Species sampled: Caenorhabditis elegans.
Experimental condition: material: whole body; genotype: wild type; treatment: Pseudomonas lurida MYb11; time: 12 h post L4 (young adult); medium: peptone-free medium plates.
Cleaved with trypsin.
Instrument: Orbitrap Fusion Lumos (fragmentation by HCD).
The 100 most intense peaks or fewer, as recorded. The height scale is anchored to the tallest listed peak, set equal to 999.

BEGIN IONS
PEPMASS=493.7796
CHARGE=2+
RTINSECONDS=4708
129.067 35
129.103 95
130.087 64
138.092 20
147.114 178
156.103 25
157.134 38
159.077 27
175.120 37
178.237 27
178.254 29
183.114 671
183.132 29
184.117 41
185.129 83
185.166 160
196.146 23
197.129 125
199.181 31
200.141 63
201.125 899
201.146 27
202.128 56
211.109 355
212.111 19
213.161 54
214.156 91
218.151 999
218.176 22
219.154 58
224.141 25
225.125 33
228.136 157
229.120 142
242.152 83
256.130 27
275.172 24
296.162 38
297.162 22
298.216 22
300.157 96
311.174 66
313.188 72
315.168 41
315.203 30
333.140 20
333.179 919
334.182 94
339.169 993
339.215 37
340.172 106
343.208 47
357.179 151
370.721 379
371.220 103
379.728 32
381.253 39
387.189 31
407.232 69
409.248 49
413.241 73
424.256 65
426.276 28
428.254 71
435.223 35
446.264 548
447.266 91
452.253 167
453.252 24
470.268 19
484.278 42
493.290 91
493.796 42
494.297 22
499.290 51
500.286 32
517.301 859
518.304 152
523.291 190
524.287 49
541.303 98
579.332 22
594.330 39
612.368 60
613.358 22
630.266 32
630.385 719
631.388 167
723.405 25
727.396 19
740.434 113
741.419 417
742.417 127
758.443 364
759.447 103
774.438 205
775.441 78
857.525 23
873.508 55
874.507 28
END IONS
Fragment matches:
- y1+ +K, 147.114
- y2+ +A, 218.151
- y3+ +N[Deamidated], 333.179
- y4+ +L, 446.264
- y5+ +A, 517.301
- y6+ +L, 630.385
- y7+ +Q, 758.443
- y7++, 379.728
- b2+ +EV, 229.120
- b3+ +Q, 357.179
- b4+ +L, 470.268
- b5+ +A, 541.303
- y1-H2O+, 129.103
- y1-NH3+, 130.087
- y2-H2O+, 200.141
- y3-H2O+, 315.168
- y4-H2O+, 428.254
- y6-NH3+, 613.358
- y7-NH3+, 741.419
- b2-H2O+, 211.109
- b3-H2O+, 339.169
- b4-H2O+, 452.253
- b5-H2O+, 523.291
- a2+, 201.125
- LA-CO internal, 157.134
- LA internal, 185.129
- QL-CO internal, 214.156
- VQ internal, 228.136
- QL internal, 242.152
- LAL internal, 298.216
- ALN[Deamidated] internal, 300.157
- QLA internal, 313.188
- LALN[Deamidated] internal, 413.241
- QLAL internal, 426.276
- a2+ isotope, 202.128
- b2-H2O+ isotope, 212.111
- y2+ isotope, 219.154
- y3+ isotope, 334.182
- b3-H2O+ isotope, 340.172
- y4+ isotope, 447.266
- b4-H2O+ isotope, 453.252
- y5+ isotope, 518.304
- y6+ isotope, 631.388
- y7-NH3+ isotope, 742.417
- y7+ isotope, 759.447
Peptide matches:
  EVQLALN[Deamidated]AK, high, 99%
PTMs: deamidation on N7; Formula: C43H75N11O15; Calculated monoisotopic mass: 985.5444 Da; Mass error: +0.2 ppm; Share of listed intensity explained: 74%; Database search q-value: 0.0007